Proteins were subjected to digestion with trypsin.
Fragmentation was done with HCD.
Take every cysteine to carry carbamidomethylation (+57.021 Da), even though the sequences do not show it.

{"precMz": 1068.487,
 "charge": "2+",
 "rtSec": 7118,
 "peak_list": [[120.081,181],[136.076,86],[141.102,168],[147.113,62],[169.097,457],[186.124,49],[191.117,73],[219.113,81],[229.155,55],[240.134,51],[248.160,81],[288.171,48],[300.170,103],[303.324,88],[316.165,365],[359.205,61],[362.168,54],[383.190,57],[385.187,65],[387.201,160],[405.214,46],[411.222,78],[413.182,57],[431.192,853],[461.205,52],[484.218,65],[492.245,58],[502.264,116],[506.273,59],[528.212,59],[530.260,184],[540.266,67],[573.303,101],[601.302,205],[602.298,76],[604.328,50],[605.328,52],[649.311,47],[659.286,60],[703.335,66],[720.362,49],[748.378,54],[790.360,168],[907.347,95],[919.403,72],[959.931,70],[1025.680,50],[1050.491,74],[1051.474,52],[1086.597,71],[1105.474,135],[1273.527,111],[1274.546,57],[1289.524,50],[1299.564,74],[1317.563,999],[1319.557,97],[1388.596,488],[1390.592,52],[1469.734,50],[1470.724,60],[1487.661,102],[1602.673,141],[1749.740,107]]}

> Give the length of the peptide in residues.
The peptide is 18 residues long.

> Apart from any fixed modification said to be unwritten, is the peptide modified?
No modification to report.

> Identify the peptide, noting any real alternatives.
- FAPAFDVAPDWESYEYTK [very strong, 99%]

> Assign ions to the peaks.
147.113 (y1), 248.160 (y2), 411.222 (y3), 540.266 (y4), 703.335 (y5), 790.360 (y6), 919.403 (y7), 1105.474 (y8), 1317.563 (y10), 659.286 (y10 2+), 1388.596 (y11), 1487.661 (y12), 1602.673 (y13), 1749.740 (y14), 219.113 (b2), 316.165 (b3), 387.201 (b4), 1299.564 (y10-H2O), 191.117 (a2), 288.171 (a3), 359.205 (a4), 141.102 (int. AP-CO), 169.097 (int. AP), 240.134 (int. APA), 362.168 (int. FDV), 383.190 (int. DVAP), 431.192 (int. PAFD), 528.212 (int. PDWE), 530.260 (int. PAFDV), 120.081 (imm. F), 136.076 (imm. Y)

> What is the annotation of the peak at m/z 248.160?
That's y2 at m/z 248.160, in other words the last 2 residues (TK), charge 1+.